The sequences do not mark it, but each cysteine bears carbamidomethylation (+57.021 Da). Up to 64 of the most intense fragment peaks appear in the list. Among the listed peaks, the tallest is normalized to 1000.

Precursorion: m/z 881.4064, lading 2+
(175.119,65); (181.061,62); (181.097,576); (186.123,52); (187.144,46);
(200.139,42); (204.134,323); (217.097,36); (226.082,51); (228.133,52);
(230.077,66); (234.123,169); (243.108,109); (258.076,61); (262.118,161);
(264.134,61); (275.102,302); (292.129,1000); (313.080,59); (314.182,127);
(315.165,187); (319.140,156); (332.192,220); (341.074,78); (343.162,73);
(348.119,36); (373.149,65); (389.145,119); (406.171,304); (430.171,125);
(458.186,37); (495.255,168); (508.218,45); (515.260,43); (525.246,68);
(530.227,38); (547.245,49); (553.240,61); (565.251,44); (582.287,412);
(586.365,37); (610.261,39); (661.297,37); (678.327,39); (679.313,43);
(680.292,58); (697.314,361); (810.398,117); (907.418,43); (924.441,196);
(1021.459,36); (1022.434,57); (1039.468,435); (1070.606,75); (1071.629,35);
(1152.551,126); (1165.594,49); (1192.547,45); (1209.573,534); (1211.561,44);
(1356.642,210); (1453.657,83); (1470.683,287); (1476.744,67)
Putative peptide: YQNFGIDNIDSYQGK
Estimated confidence: 99%
Formula: C78H112N20O27 | Theoretical neutral mass: 1760.8006 Da | Share of listed intensity explained: 78% | Backbone bonds with an ion: 12 of 14 | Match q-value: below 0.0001 | Protein: ATPase AAA-type core domain-containing protein (SPO3323, Q5LN89) | Taxon: Ruegeria pomeroyi | Stretches of unproven order: Y1-Q2, G14-K15
Fragment annotation:
(175.119,65) (n/a); (181.061,62) (n/a); (181.097,576) (n/a); (186.123,52) (y2-H2O); (187.144,46) (n/a);
(200.139,42) (internal-NI-CO); (204.134,323) (y2); (217.097,36) (n/a); (226.082,51) (n/a); (228.133,52) (internal-NI);
(230.077,66) (internal-DN); (234.123,169) (internal-NF-CO); (243.108,109) (internal-QN); (258.076,61) (n/a); (262.118,161) (internal-NF);
(264.134,61) (a2); (275.102,302) (b2-NH3); (292.129,1000) (b2); (313.080,59) (n/a); (314.182,127) (y3-H2O);
(315.165,187) (y3-NH3); (319.140,156) (internal-NFG); (332.192,220) (y3); (341.074,78) (n/a); (343.162,73) (internal-IDN);
(348.119,36) (n/a); (373.149,65) (n/a); (389.145,119) (b3-NH3); (406.171,304) (b3); (430.171,125) (n/a);
(458.186,37) (internal-DNID); (495.255,168) (y4); (508.218,45) (n/a); (515.260,43) (n/a); (525.246,68) (a4);
(530.227,38) (n/a); (547.245,49) (n/a); (553.240,61) (b4); (565.251,44) (n/a); (582.287,412) (y5);
(586.365,37) (n/a); (610.261,39) (b5); (661.297,37) (n/a); (678.327,39) (n/a); (679.313,43) (n/a);
(680.292,58) (y6-NH3); (697.314,361) (y6); (810.398,117) (y7); (907.418,43) (y8-NH3); (924.441,196) (y8);
(1021.459,36) (y9-H2O); (1022.434,57) (y9-NH3); (1039.468,435) (y9); (1070.606,75) (n/a); (1071.629,35) (n/a);
(1152.551,126) (y10); (1165.594,49) (n/a); (1192.547,45) (y11-NH3); (1209.573,534) (y11); (1211.561,44) (n/a);
(1356.642,210) (y12); (1453.657,83) (y13-NH3); (1470.683,287) (y13); (1476.744,67) (n/a)

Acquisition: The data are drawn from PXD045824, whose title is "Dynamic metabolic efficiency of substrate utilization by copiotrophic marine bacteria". The study's record names Alteromonas macleodii and Ruegeria pomeroyi DSS-3. Recorded for this sample: strain: DSS-3; material: cells; medium: acetate. Cleaved with trypsin. Instrument | Orbitrap Fusion.